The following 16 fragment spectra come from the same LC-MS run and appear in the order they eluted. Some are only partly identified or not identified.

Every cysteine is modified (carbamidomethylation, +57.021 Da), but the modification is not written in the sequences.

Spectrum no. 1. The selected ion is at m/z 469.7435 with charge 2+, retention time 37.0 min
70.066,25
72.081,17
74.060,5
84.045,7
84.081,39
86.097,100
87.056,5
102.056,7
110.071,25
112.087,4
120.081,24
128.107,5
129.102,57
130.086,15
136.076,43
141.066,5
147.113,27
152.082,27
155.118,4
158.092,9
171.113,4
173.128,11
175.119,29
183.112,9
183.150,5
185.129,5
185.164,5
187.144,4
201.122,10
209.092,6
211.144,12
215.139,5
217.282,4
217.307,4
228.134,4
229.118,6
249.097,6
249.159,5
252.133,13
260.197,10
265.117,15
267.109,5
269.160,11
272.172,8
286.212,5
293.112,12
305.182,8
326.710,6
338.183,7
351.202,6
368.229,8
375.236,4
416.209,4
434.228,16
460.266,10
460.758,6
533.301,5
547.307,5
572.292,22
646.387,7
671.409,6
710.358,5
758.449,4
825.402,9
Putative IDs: {"LN(deam)YIEGTK": "85%", "something else": "15%"}
Theoretical neutral mass: 937.4757 Da | Protein match: Cytosolic non-specific dipeptidase (Cndp2, Q9D1A2)
Peak annotations: 147.11 = y1; 305.18 = y3; 434.23 = y4; 547.31 = y5; 825.40 = y7; 229.12 = b2; 129.10 = y1-H2O; 130.09 = y1-NH3; 416.21 = y4-H2O; 201.12 = a2; 74.06 = imm(T); 84.05 = imm(E-H2O); 84.08 = imm(K-NH3); 86.10 = imm(L/I); 102.06 = imm(E); 136.08 = imm(Y)

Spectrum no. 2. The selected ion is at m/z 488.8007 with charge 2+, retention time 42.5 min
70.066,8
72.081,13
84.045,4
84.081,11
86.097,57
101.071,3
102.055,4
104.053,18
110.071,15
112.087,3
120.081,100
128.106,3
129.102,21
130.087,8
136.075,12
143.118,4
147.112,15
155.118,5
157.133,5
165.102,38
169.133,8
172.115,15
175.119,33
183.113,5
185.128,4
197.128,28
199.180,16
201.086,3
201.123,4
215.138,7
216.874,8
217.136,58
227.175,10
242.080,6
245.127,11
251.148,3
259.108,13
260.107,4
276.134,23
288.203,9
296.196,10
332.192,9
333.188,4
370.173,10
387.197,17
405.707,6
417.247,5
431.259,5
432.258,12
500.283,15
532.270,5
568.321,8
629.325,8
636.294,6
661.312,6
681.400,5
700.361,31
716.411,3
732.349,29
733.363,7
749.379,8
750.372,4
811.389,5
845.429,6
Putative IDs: {"(+26)-LGVLHVGQK": "40%", "something else": "60%"}
Peak annotations: 147.11 = y1; 332.19 = y3; 431.26 = y4; 568.32 = y5; 681.40 = y6; 197.13 = b2; 296.20 = b3; 129.10 = y1-H2O; 130.09 = y1-NH3; 169.13 = a2; 72.08 = imm(V); 84.05 = imm(Q-NH3); 84.08 = imm(K-NH3); 86.10 = imm(L/I); 101.07 = imm(Q); 110.07 = imm(H)

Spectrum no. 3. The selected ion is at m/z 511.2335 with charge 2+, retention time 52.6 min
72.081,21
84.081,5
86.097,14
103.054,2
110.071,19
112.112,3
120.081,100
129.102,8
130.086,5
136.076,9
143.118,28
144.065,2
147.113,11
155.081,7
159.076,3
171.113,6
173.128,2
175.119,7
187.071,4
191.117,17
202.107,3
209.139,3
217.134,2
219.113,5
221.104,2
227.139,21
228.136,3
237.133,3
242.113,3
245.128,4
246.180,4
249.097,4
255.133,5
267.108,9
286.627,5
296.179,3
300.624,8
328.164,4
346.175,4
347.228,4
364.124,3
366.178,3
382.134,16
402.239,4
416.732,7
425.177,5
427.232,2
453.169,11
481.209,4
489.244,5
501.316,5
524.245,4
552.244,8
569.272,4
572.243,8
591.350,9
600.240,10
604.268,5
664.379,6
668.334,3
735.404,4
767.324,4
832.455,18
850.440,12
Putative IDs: {"(+26)-DLYDAGEGR": "30%", "something else": "70%"}
Peak annotations: 175.12 = y1; 489.24 = y5; 245.13 = y5 2+; 767.32 = y7; 255.13 = b2; 604.27 = b5; 227.14 = a2; 86.10 = imm(L/I); 136.08 = imm(Y)

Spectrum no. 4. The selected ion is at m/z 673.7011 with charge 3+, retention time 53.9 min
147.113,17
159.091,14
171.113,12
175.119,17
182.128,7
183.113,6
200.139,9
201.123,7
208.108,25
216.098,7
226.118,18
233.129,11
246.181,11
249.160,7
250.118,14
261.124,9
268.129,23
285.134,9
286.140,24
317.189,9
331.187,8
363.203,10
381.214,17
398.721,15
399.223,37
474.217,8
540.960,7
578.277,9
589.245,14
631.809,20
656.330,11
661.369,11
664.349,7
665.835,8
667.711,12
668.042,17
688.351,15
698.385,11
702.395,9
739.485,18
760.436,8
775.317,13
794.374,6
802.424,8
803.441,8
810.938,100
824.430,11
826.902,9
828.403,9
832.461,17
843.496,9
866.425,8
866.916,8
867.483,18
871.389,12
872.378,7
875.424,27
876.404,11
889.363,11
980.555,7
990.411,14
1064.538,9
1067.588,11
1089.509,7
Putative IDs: {"(ac)-DKLPQSQLSHQDLQLVK": "85%", "something else": "15%"}
Theoretical neutral mass: 2018.0797 Da | Protein match: Ribosomal protein S6 kinase alpha-1 (Rps6ka1, P18653)
Peak annotations: 147.11 = y1; 246.18 = y2; 843.50 = y7; 980.56 = y8; 1067.59 = y9; 698.39 = y12 2+; 810.94 = y14 2+; 540.96 = y14 3+; 867.48 = y15 2+; 286.14 = b2; 399.22 = b3; 802.42 = y14-NH3 2+; 268.13 = b2-H2O; 381.21 = b3-H2O

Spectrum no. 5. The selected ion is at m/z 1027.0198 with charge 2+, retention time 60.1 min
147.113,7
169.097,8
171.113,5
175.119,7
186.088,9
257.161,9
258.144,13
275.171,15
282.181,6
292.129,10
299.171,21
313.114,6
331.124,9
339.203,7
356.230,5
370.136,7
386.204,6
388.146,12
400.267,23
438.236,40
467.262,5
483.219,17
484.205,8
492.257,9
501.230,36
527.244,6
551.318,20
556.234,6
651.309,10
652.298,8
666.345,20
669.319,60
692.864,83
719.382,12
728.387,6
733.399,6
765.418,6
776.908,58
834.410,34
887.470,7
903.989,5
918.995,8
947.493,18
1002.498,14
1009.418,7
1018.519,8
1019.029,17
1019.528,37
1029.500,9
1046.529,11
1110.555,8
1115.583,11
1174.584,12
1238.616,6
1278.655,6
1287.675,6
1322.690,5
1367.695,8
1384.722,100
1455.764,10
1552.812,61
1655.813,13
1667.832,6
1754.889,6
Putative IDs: {"LGQSDPAPLQH(ox)QVDIYQK": "75%", "something else": "25%"}
Peak annotations: 147.11 = y1; 275.17 = y2; 438.24 = y3; 551.32 = y4; 666.35 = y5; 765.42 = y6; 1046.53 = y8; 1174.58 = y9; 1287.68 = y10; 1384.72 = y11; 692.86 = y11 2+; 1455.76 = y12; 728.39 = y12 2+; 1552.81 = y13; 776.91 = y13 2+; 1667.83 = y14; 171.11 = b2; 299.17 = b3; 386.20 = b4; 501.23 = b5; 669.32 = b7; 257.16 = y2-H2O; 258.14 = y2-NH3; 1029.50 = y8-NH3; 1367.70 = y11-NH3; 719.38 = y12-H2O 2+; 483.22 = b5-H2O; 484.21 = b5-NH3; 651.31 = b7-H2O; 652.30 = b7-NH3; 169.10 = int PA; 186.09 = int GQ; 282.18 = int APL; 292.13 = int YQ; 313.11 = int QSD-H2O; 331.12 = int QSD; 339.20 = int PLQ; 388.15 = int GQSD; 492.26 = int PLQH(ox)

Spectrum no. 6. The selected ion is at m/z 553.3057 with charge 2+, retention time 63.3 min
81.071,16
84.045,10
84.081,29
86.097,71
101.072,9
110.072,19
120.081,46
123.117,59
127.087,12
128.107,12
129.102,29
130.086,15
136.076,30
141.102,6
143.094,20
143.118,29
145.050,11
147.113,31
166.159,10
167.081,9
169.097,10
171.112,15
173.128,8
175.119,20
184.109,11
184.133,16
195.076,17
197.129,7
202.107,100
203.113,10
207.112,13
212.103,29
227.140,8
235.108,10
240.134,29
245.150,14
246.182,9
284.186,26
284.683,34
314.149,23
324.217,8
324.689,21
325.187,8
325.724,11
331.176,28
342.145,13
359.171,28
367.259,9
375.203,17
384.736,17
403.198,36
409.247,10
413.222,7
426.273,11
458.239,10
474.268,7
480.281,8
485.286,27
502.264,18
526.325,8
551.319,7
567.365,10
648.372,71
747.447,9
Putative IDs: {"(+26)-QGFVPAAYVK": "85%", "something else": "15%"}
Theoretical neutral mass: 1104.5968 Da | Protein match: Spectrin alpha chain, non-erythrocytic 1 (Sptan1, P16546)
Peak annotations: 147.11 = y1; 246.18 = y2; 409.25 = y3; 480.28 = y4; 551.32 = y5; 648.37 = y6; 324.69 = y6 2+; 747.45 = y7; 212.10 = b2; 359.17 = b3; 458.24 = b4; 129.10 = y1-H2O; 130.09 = y1-NH3; 195.08 = b2-NH3; 342.15 = b3-NH3; 127.09 = a1; 184.11 = a2; 331.18 = a3; 240.13 = int PAA; 403.20 = int PAAY; 502.26 = int PAAYV; 84.05 = imm(Q-NH3); 84.08 = imm(K-NH3); 101.07 = imm(Q); 120.08 = imm(F); 136.08 = imm(Y)

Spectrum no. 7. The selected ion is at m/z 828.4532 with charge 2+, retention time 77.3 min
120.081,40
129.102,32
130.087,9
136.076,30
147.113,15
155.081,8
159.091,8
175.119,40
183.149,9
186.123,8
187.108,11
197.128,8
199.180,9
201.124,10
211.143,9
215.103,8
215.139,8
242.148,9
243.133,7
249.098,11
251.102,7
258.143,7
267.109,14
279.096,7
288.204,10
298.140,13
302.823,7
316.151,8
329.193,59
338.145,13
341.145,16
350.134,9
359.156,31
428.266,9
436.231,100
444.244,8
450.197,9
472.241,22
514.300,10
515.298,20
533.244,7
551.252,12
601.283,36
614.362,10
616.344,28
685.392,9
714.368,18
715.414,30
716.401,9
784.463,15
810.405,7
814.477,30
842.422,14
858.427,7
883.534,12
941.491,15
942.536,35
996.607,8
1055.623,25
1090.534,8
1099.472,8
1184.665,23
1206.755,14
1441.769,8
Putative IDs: {"(+26)-TSSGLELQVVTSVPGR": "90%"}
Theoretical neutral mass: 1654.8890 Da | Protein match: Glutathione reductase, mitochondrial (Gsr, P47791)
Peak annotations: 175.12 = y1; 329.19 = y3; 428.27 = y4; 515.30 = y5; 616.34 = y6; 715.41 = y7; 814.48 = y8; 942.54 = y9; 1055.62 = y10; 1184.67 = y11; 215.10 = b2; 359.16 = b4; 472.24 = b5; 601.28 = b6; 714.37 = b7; 842.42 = b8; 941.49 = b9; 341.15 = b4-H2O; 187.11 = a2; 444.24 = a5; 155.08 = int PG; 197.13 = int VP; 201.12 = int VT; 215.14 = int LE-CO; 242.15 = int LQ; 243.13 = int LE; 258.14 = int SGL

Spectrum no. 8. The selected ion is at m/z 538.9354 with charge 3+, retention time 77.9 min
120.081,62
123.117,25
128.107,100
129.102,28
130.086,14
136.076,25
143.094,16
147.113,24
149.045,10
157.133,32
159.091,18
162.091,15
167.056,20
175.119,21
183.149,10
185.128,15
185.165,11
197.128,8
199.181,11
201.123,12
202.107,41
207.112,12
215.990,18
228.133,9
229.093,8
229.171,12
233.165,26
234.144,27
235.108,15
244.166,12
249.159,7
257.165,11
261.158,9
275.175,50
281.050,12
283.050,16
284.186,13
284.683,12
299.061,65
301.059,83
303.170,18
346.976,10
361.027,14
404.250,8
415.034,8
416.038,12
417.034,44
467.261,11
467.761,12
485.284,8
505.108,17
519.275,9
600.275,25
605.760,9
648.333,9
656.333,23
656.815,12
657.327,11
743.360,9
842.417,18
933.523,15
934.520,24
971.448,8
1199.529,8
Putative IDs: {"(ac)-LFINNEWHDAVSK": "85%", "something else": "15%"}
Theoretical neutral mass: 1613.7838 Da | Protein match: Aldehyde dehydrogenase X, mitochondrial (Aldh1b1, Q9CZS1)
Peak annotations: 147.11 = y1; 234.14 = y2; 404.25 = y4; 519.28 = y5; 656.33 = y6; 842.42 = y7; 971.45 = y8; 1199.53 = y10; 600.28 = y10 2+; 656.82 = y11 2+; 303.17 = b2; 129.10 = y1-H2O; 130.09 = y1-NH3; 128.11 = a1; 275.18 = a2; 120.08 = imm(F); 159.09 = imm(W)

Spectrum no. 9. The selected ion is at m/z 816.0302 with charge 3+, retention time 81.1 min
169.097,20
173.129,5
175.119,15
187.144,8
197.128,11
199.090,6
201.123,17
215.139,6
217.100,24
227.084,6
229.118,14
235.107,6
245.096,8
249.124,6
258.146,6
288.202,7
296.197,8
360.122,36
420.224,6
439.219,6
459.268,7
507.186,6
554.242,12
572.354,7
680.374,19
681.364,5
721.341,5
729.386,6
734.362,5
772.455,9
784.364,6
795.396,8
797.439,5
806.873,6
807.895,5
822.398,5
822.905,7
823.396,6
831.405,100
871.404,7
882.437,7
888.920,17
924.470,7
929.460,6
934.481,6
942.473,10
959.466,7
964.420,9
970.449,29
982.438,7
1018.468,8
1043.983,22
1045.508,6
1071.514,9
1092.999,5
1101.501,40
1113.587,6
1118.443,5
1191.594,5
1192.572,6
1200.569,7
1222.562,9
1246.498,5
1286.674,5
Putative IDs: {"(ac)-AMDFYDPARHEEFDFISGTR": "85%", "something else": "15%"}
Theoretical neutral mass: 2445.0696 Da
Peak annotations: 175.12 = y1; 420.22 = y4; 680.37 = y6; 795.40 = y7; 942.47 = y8; 1071.51 = y9; 1200.57 = y10; 831.41 = y14 2+; 888.92 = y15 2+; 970.45 = y16 2+; 1043.98 = y17 2+; 1101.50 = y18 2+; 245.10 = b2; 360.12 = b3; 507.19 = b4; 258.15 = y5-H2O 2+; 924.47 = y8-H2O; 822.40 = y14-H2O 2+; 822.91 = y14-NH3 2+; 1093.00 = y18-NH3 2+; 227.08 = b2-H2O; 217.10 = a2; 169.10 = int PA; 173.13 = int IS-CO; 201.12 = int IS

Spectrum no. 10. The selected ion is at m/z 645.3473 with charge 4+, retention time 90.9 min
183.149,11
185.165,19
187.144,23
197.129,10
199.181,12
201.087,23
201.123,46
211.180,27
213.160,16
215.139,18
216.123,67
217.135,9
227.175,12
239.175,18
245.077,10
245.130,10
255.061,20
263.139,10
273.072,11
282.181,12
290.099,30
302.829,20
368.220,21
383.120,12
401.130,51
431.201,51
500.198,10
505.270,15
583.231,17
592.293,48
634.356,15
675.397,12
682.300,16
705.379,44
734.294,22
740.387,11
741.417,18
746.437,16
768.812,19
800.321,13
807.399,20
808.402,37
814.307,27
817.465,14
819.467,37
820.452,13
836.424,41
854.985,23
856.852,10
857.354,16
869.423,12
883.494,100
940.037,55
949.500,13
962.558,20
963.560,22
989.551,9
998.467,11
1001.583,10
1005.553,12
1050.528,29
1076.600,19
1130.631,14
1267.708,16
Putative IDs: {"(ac)-DDQVTVIGAGVTLHEALAAAESLKK": "40%", "something else": "60%"}
Peak annotations: 675.40 = y6; 746.44 = y7; 817.47 = y8; 1001.58 = y10; 1130.63 = y11; 1267.71 = y12; 634.36 = y12 2+; 741.42 = y14 2+; 819.47 = y16 2+; 854.99 = y17 2+; 883.49 = y18 2+; 940.04 = y19 2+; 989.55 = y20 2+; 273.07 = b2; 401.13 = b3; 500.20 = b4; 998.47 = b10; 255.06 = b2-H2O; 383.12 = b3-H2O; 583.23 = b5-H2O; 682.30 = b6-H2O; 245.08 = a2

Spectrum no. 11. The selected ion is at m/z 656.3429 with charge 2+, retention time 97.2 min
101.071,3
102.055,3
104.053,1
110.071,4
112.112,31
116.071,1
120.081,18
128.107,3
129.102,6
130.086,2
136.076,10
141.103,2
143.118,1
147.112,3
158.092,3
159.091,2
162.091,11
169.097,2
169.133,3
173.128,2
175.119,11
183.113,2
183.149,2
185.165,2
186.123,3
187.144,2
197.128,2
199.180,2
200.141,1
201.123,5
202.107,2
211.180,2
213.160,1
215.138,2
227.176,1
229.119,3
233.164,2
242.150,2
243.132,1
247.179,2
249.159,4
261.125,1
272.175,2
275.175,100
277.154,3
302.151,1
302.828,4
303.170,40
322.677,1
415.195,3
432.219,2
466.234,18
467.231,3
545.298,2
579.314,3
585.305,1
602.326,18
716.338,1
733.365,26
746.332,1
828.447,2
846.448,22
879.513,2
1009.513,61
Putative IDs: {"(+26)-YIYIMGIQER": "85%", "something else": "15%"}
Theoretical neutral mass: 1310.6693 Da | Protein match: NAD-dependent malic enzyme, mitochondrial (Me2, Q99KE1)
Peak annotations: 175.12 = y1; 432.22 = y3; 545.30 = y4; 602.33 = y5; 733.37 = y6; 846.45 = y7; 1009.51 = y8; 303.17 = b2; 466.23 = b3; 579.31 = b4; 158.09 = y1-NH3; 415.20 = y3-NH3; 716.34 = y6-NH3; 828.45 = y7-H2O; 162.09 = a1; 275.18 = a2; 242.15 = int IQ; 249.16 = int IY-CO; 277.15 = int IY; 302.15 = int IMG; 101.07 = imm(Q); 102.06 = imm(E); 104.05 = imm(M); 136.08 = imm(Y)

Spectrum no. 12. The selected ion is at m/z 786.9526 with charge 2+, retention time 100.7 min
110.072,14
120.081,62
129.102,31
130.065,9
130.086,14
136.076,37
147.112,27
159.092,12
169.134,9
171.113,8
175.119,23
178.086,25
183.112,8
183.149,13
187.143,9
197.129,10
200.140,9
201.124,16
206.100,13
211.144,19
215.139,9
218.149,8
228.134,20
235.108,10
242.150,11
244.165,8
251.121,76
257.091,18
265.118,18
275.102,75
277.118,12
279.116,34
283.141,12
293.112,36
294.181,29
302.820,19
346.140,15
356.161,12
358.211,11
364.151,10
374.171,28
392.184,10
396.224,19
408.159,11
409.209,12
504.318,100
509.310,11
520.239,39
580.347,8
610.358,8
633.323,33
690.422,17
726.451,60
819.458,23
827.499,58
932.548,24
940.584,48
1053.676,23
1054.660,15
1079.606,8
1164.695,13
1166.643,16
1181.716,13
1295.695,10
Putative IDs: {"(ac)-YSVQLLTPANLLAK": "90%"}
Theoretical neutral mass: 1571.8923 Da
Peak annotations: 147.11 = y1; 218.15 = y2; 726.45 = y7; 827.50 = y8; 940.58 = y9; 1053.68 = y10; 1181.72 = y11; 293.11 = b2; 392.18 = b3; 520.24 = b4; 633.32 = b5; 129.10 = y1-H2O; 130.09 = y1-NH3; 200.14 = y2-H2O; 201.12 = y2-NH3; 1164.70 = y11-NH3; 275.10 = b2-H2O; 374.17 = b3-H2O; 178.09 = a1; 265.12 = a2; 187.14 = int LT-CO; 197.13 = int LT-H2O; 215.14 = int LT; 228.13 = int VQ; 242.15 = int QL; 283.14 = int PAN; 396.22 = int PANL; 509.31 = int PANLL; 580.35 = int PANLLA; 136.08 = imm(Y)

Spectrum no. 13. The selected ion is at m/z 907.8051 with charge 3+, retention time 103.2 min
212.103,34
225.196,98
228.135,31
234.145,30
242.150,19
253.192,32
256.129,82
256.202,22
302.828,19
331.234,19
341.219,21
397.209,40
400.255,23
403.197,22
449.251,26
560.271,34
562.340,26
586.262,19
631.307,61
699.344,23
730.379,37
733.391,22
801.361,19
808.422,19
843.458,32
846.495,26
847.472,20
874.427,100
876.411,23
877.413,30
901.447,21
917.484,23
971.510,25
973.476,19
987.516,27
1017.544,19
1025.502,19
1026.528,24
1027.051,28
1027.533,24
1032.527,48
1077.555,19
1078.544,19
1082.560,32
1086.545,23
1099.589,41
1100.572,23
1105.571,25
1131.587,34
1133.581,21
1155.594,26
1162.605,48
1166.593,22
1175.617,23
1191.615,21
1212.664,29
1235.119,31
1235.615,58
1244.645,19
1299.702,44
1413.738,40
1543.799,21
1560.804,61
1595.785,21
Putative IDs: {"(+26)-LICCDILDVLDKHLIPAANTGESK": "35%", "something else": "65%"}
Peak annotations: 234.15 = y2; 874.43 = y9; 987.52 = y10; 1235.12 = y22 2+; 253.19 = b2; 801.36 = b6; 1244.65 = b22 2+; 1235.62 = b22-H2O 2+; 225.20 = a2

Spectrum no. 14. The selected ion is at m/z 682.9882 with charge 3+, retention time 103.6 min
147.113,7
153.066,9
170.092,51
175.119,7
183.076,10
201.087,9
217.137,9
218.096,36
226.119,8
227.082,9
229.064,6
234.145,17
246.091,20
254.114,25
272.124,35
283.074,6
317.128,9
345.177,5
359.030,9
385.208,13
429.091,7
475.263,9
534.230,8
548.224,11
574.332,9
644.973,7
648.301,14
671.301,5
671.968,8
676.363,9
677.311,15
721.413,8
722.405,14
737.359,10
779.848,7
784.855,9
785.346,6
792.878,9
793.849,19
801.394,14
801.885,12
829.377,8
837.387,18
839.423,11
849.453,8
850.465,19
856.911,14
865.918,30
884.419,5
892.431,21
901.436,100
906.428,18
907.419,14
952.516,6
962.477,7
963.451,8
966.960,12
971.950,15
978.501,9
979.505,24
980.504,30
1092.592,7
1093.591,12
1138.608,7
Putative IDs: {"NMAEQIIQEIYSQVQSK, carrying a calcium ion in place of two protons (+37.947 Da) at an undetermined site": "90%"}
Protein match: Transketolase (Tkt, P40142)
Peak annotations: 147.11 = y1; 234.15 = y2; 676.36 = y6; 839.42 = y7; 952.52 = y8; 737.36 = y12 2+; 801.39 = y13 2+; 865.92 = y14 2+; 901.44 = y15 2+; 966.96 = y16 2+; 644.97 = y16 3+; 246.09 = b2; 317.13 = b3; 345.18 = y3-NH3; 792.88 = y13-NH3 2+; 856.91 = y14-H2O 2+; 892.43 = y15-H2O 2+; 229.06 = b2-NH3; 218.10 = a2; 677.31 = precursor-NH3 3+

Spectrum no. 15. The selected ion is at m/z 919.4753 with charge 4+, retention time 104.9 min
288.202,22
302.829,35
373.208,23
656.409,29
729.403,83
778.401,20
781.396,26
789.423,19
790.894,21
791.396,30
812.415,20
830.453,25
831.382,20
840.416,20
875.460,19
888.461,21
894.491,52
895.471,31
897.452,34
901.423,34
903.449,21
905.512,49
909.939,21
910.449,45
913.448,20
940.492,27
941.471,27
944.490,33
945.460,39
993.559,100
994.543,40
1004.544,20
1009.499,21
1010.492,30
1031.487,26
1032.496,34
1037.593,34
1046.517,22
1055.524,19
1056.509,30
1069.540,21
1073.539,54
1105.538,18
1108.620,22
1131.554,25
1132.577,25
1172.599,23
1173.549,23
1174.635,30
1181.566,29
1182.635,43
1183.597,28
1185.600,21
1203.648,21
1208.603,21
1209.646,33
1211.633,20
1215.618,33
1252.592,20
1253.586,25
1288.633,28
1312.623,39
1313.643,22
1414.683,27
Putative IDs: {"LALM(ox)HGAALVPIFSFGENNLFNQVENTPGTWLR isolated at M+2": "70%", "LALMH(ox)GAALVPIFSFGENNLFNQVENTPGTWLR isolated at M+2": "15%"}
Protein match: 2-acylglycerol O-acyltransferase 2 (Mogat2, Q80W94)
Peak annotations for the leading candidate: 288.20 = y2; 729.40 = y6; 830.45 = y7; 944.49 = y8; 1073.54 = y9; 1172.60 = y10; 1414.68 = y12; 781.40 = b8; 894.49 = b9; 993.56 = b10; 1055.52 = y9-H2O; 1056.51 = y9-NH3

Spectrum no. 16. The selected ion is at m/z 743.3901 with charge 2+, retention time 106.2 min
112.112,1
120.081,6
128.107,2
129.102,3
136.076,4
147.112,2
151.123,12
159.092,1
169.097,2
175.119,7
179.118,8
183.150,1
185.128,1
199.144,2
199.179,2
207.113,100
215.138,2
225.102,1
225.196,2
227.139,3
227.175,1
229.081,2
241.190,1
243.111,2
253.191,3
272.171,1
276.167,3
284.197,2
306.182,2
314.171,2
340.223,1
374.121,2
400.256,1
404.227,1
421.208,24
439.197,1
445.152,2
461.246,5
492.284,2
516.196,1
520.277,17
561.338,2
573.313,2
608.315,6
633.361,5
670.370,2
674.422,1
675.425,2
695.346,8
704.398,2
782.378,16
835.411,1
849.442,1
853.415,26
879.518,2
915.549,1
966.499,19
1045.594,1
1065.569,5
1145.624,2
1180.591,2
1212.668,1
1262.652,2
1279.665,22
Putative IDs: unidentified

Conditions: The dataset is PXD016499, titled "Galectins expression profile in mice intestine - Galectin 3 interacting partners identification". The sample under study is from Mus musculus. Sample conditions: strain: C57BL/6; material: jejunum enterocytes. Digestion protease: trypsin. Fragmentation was carried out by HCD.